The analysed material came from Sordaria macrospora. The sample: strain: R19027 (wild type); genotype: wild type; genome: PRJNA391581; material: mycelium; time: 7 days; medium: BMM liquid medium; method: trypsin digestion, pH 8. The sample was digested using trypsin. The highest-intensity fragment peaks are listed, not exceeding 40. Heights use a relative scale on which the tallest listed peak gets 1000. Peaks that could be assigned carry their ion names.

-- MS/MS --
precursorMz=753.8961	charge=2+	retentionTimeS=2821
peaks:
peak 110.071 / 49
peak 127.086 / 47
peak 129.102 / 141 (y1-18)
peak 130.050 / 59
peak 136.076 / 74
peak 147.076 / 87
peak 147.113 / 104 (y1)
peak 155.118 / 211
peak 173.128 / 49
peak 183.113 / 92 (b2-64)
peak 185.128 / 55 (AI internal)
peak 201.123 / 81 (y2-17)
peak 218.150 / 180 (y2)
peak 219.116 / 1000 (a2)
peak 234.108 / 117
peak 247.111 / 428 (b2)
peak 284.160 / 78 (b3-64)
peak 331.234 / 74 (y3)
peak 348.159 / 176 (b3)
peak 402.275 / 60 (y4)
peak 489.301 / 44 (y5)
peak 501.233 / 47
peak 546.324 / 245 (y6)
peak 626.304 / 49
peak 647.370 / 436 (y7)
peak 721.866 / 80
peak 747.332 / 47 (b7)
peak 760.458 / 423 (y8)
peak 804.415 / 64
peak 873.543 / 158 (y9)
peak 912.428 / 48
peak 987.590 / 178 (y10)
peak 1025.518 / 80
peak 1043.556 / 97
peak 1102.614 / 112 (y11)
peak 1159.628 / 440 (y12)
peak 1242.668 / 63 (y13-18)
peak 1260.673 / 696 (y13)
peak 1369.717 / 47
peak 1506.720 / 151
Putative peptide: M[Oxidation]VTGDNLLTGSAIAK
Reliability: 0.99
Mass error: +1.1 ppm
Intensity explained: 80%
Bond coverage: 13 of 14
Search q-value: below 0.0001
Source protein: Calcium-transporting ATPase (SMACR_08979, A0A8S8ZCD4)
Organism: Sordaria macrospora
Precursor neutral mass: 1505.778 Da
Residues whose order the peaks leave open: M1-V2